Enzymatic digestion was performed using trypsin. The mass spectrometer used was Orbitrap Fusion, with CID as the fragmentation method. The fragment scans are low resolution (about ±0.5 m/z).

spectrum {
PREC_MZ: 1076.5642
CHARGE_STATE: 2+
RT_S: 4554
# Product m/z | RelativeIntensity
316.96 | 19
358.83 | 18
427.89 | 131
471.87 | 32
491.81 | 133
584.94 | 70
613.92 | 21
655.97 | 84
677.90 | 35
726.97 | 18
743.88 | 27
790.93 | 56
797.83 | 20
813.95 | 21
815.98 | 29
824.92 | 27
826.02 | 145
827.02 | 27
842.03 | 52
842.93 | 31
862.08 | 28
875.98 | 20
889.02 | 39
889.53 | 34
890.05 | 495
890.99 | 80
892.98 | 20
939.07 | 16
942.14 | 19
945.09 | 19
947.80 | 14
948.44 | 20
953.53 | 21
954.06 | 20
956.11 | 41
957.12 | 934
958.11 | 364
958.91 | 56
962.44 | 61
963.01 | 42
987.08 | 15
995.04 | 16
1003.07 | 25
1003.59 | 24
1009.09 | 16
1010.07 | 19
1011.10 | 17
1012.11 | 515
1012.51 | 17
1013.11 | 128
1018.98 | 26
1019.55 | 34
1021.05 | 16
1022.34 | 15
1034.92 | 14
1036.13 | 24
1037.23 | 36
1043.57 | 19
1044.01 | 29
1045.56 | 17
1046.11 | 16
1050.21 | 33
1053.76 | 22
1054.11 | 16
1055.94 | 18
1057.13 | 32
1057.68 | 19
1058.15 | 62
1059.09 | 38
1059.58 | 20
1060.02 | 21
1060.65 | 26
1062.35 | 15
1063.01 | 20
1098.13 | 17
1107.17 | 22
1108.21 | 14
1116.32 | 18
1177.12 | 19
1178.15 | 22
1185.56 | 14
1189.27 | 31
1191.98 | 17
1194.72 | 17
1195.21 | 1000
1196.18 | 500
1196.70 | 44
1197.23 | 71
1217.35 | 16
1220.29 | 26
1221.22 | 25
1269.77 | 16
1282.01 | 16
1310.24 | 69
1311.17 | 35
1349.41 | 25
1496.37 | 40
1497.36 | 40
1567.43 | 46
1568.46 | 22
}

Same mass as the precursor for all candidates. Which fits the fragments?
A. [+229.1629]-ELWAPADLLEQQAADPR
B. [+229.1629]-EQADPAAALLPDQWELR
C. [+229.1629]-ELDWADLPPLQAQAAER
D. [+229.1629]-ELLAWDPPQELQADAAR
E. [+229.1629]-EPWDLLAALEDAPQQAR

D. The counts of b and y ions that match are 4 for A, 4 for B, 3 for C, 13 for D and 4 for E.

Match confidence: 85%
Interpreted peaks:
ion	m/z
y8-H2O(2+)	427.89
b2	471.87
y9-H2O(2+)	491.81
b3	584.94
y6-NH3	613.92
b4	655.97
b5	842.03
b5 13C	842.93
b6	957.12
b6 13C	958.11
b7-H2O	1036.13
y11-NH3	1178.15
y11	1195.21
y11 13C	1196.18
y12	1310.24
y12 13C	1311.17
y13	1496.37
y13 13C	1497.36
y14	1567.43
y14 13C	1568.46